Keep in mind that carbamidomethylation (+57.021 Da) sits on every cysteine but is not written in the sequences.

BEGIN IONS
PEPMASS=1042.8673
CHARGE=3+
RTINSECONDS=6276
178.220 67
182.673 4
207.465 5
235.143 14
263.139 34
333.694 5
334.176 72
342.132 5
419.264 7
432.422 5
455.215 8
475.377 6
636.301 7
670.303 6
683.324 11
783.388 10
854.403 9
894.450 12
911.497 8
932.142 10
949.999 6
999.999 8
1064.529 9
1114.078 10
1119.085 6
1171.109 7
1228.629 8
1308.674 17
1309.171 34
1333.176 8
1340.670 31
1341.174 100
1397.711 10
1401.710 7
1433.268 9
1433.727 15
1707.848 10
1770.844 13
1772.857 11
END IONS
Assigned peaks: 636.301 [y5]; 854.403 [y7 +FA]; 1770.844 [y14]; 1340.670 [y22++]; 263.139 [b2 +VY]; 334.176 [b3 +A]; 1228.629 [b11]; 1308.674 [y22-CH4SO++]; 235.143 [a2]; 342.132 [int PED]; 455.215 [int LPED]; 683.324 [int PEDLVE]; 1309.171 [y22-CH4SO++ isotope]
Candidate sequences:
1) VYALPEDLVEVKPK(gg)MVM(ox)TVFACLMGR: 0.60
2) VYALPEDLVEVKPK(gg)M(ox)VMTVFACLMGR: 0.30
Localization is not certain.
Precursor neutral mass: 3125.580 Da

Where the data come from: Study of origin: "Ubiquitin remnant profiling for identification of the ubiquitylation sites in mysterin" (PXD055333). Sample origin: Homo sapiens. Sample details: strain: HEK293T; material: cells; genotype: mysterin wild type overexpression; extract: K-ε-GG ubiquitin remnant peptide enrichment. The digestion used trypsin. Spectra were acquired by HCD fragmentation; the instrument was Orbitrap Fusion Lumos.